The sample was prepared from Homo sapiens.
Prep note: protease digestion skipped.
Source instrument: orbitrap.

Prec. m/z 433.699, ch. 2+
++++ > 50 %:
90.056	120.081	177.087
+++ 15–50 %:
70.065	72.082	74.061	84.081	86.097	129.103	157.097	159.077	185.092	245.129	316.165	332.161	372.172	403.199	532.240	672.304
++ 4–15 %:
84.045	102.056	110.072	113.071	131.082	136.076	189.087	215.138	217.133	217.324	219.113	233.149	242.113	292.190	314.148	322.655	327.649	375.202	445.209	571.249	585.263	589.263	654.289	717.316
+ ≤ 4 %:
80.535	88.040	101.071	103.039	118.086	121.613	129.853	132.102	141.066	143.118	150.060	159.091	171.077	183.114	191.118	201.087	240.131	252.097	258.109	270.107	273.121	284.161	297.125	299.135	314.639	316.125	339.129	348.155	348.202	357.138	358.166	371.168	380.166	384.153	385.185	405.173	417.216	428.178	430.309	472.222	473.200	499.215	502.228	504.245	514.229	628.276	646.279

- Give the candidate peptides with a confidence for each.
  SPFAEGTSA, confident

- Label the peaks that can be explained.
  {"90.056": "y1", "177.087": "y2", "185.092": "b2", "332.161": "b3", "403.199": "b4", "532.240": "b5", "589.263": "b6", "159.077": "y2-H2O", "314.148": "b3-H2O", "385.185": "b4-H2O", "514.229": "b5-H2O", "571.249": "b6-H2O", "672.304": "b7-H2O", "157.097": "a2", "375.202": "a4", "504.245": "a5", "171.077": "internal TS-H2O", "189.087": "internal TS", "191.118": "internal FA-CO", "201.087": "internal AE", "217.133": "internal PF-CO", "219.113": "internal FA", "245.129": "internal PF", "258.109": "internal AEG", "316.165": "internal PFA", "348.155": "internal FAE", "445.209": "internal PFAE", "502.228": "internal PFAEG", "70.065": "immonium P", "74.061": "immonium T", "84.045": "immonium E-H2O", "102.056": "immonium E", "120.081": "immonium F"}

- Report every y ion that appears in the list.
  y1 and y2.

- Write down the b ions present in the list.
  b2, b3, b4, b5 and b6.

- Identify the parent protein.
  Citron Rho-interacting kinase (CIT, O14578), residues 301 to 309.